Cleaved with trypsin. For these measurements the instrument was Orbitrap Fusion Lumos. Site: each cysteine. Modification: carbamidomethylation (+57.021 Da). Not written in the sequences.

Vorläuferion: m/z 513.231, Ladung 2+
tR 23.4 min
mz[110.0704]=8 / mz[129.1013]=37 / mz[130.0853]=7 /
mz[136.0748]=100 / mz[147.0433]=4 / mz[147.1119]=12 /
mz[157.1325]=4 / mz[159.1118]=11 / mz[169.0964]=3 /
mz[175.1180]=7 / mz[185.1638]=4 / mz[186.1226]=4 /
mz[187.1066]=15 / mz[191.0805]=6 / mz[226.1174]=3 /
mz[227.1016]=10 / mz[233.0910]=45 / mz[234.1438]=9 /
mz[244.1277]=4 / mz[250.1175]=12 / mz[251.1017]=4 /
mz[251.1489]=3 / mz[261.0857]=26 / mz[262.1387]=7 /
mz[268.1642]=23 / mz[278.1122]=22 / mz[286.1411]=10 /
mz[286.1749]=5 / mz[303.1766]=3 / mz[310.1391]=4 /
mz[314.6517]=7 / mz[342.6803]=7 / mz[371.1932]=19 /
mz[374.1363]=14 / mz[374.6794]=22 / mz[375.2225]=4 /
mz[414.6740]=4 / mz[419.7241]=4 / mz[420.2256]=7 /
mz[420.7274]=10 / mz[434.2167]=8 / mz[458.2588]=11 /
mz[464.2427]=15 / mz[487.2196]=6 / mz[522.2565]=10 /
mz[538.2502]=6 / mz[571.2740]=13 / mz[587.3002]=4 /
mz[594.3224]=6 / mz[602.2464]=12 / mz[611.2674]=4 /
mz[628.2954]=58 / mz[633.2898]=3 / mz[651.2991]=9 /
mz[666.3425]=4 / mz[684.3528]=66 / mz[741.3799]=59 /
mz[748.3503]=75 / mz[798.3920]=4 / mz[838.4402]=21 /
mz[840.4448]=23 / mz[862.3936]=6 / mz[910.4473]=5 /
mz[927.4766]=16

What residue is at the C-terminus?
Lysine (K).

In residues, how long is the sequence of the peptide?
Number of residues: 8.

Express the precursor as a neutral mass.
1024.447 Da, found by subtracting 1.00728 from the m/z and multiplying the difference by 2.

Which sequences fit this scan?
  YNPEM(+15.99)LDK, probability 99%

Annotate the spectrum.
129.1013 (y1-H2O) | 130.0853 (y1-NH3) | 136.0748 (immonium Y) | 147.1119 (y1) | 244.1277 (y2-H2O) | 250.1175 (a2) | 261.0857 (b2-NH3) | 262.1387 (y2) | 278.1122 (b2) | 342.6803 (y6-CH4SO^2) | 374.1363 (PEM(+15.99) internal) | 374.6794 (y6^2) | 375.2225 (y3) | 458.2588 (y4-CH4SO) | 487.2196 (PEM(+15.99)L internal) | 522.2565 (y4) | 587.3002 (y5-CH4SO) | 602.2464 (PEM(+15.99)LD internal) | 633.2898 (y5-H2O) | 651.2991 (y5) | 684.3528 (y6-CH4SO) | 748.3503 (y6) | 798.3920 (y7-CH4SO) | 862.3936 (y7)
Probably co-isolated: VSVLGHMQR (2+, m/z 513.78): 175.1180 (y1) | 187.1066 (b2) | 286.1749 (b3) | 303.1766 (y2) | 434.2167 (y3) | 571.2740 (y4) | 628.2954 (y5) | 741.3799 (y6) | 840.4448 (y7) | 927.4766 (y8)